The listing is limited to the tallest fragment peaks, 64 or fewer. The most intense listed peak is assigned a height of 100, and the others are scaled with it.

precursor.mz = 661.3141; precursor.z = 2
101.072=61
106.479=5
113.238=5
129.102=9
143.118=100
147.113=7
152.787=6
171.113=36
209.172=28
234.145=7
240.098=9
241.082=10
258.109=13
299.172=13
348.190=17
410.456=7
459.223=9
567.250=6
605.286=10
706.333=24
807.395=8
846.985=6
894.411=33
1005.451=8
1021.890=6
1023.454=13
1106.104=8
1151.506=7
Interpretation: GIQESTTEQNSK
Conf.: 0.99
Formula: C52H88N16O24
Calculated mass: 1320.6157 Da
Error: -1.6 ppm
Backbone bonds with an ion: 9 of 11
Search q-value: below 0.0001
Observed mass: 1320.614 Da
Ion assignments:
101.072=61 [Q immonium]
106.479=5 [unassigned]
113.238=5 [unassigned]
129.102=9 [y1-18]
143.118=100 [a2]
147.113=7 [y1]
152.787=6 [unassigned]
171.113=36 [b2]
209.172=28 [unassigned]
234.145=7 [y2]
240.098=9 [int. QE-18]
241.082=10 [unassigned]
258.109=13 [int. QE]
299.172=13 [b3]
348.190=17 [y3]
410.456=7 [unassigned]
459.223=9 [y4-17]
567.250=6 [y10-18^2]
605.286=10 [y5]
706.333=24 [y6]
807.395=8 [y7]
846.985=6 [unassigned]
894.411=33 [y8]
1005.451=8 [y9-18]
1021.890=6 [unassigned]
1023.454=13 [y9]
1106.104=8 [unassigned]
1151.506=7 [y10]

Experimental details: Species sampled: Felis catus. Conditions of this sample: material: brain tissue; health: healthy. Cleavage enzyme: trypsin. Fragmentation: HCD; instrument: Q Exactive HF.